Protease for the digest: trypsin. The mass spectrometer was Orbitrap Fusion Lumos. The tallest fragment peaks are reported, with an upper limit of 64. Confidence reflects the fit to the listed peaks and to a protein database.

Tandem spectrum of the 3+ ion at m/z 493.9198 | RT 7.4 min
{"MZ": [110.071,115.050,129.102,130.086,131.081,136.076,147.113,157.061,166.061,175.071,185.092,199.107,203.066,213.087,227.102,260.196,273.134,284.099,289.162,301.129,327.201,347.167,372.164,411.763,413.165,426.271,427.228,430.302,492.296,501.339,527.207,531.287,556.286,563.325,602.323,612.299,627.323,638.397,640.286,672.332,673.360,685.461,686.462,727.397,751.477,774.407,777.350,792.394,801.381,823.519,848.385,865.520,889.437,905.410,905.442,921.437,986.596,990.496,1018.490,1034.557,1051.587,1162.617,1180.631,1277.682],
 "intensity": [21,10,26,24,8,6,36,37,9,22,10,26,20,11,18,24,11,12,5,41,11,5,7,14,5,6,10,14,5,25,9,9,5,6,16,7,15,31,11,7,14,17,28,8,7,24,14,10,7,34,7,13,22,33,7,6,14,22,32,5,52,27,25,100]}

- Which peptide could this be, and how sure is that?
  SDPEGENIHAGLLK (prob. 99%)

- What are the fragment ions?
  147.11 (y1), 260.20 (y2), 430.30 (y4), 501.34 (y5), 638.40 (y6), 751.48 (y7), 865.52 (y8), 1051.59 (y10), 1180.63 (y11), 1277.68 (y12), 203.07 (b2), 129.10 (y1-H2O), 130.09 (y1-NH3), 1034.56 (y10-NH3), 1162.62 (y11-H2O), 175.07 (a2), 413.17 (int. PEGE), 527.21 (int. PEGEN), 110.07 (H immonium)

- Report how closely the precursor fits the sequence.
  Against the calculated m/z of 493.9195, the error is +0.7 ppm.

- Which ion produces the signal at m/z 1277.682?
  m/z 1277.682, ion y12, the last 12 residues (PEGENIHAGLLK), charge 1+.

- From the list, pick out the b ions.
  b2.